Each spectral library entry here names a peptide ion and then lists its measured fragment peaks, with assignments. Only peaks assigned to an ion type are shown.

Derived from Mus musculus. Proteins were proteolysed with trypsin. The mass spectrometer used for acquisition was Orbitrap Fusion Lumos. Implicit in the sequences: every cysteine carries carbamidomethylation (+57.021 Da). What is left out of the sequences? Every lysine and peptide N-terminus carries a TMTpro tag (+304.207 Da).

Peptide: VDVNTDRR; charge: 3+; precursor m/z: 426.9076
112.087/126 "immonium R-NH3"
157.108/84 "y1-H2O+"
158.092/155 "y1-NH3+"
166.113/347 "y2++"
175.119/1000 "y1+"
187.107/89 "int. DV-CO"
214.119/48 "int. VN"
215.102/95 "int. DV"
216.098/48 "int. NT"
305.214/364 "intact tag"
313.209/71 "y2-H2O+"
314.193/310 "y2-NH3+"
331.220/150 "y2+"
376.287/93 "a1+"
404.282/275 "b1+"
429.220/48 "y3-NH3+"
519.309/457 "b2+"
530.267/47 "y4-NH3+"
644.310/125 "y5-NH3+"
760.406/178 "y6+"
858.404/142 "y7-NH3+"
Probability correct: 0.95